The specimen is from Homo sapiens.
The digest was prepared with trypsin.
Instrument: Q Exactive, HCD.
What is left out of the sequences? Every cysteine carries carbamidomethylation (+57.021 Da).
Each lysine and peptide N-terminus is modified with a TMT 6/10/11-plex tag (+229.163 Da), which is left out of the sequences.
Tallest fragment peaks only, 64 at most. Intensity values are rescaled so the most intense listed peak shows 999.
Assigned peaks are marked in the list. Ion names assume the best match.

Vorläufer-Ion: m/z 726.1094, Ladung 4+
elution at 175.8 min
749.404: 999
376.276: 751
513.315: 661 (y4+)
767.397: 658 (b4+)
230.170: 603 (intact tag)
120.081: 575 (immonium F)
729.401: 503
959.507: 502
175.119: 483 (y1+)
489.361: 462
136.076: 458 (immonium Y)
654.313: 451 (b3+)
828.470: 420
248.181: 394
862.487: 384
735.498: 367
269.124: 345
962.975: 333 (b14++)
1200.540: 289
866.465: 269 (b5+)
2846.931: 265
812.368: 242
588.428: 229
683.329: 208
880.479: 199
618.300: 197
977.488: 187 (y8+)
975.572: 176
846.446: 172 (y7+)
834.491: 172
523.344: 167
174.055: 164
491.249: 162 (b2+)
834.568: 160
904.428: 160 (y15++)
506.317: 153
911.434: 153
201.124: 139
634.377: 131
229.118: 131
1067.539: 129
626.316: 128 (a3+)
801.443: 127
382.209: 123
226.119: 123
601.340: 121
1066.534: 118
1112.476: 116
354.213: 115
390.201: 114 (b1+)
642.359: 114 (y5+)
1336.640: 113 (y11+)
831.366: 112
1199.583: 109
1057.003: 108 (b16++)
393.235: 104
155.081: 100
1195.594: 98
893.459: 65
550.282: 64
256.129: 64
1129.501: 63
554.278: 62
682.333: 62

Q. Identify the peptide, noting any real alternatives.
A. CTYLVLDEADRMLDMGFEPQIR
Conf.: firm, 99%
Alternative assignments: nothing close

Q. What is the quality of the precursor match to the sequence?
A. The expected m/z is 726.1091, making the error +0.4 ppm.

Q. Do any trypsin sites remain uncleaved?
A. Missed cleavages: 1; C-terminal to R11.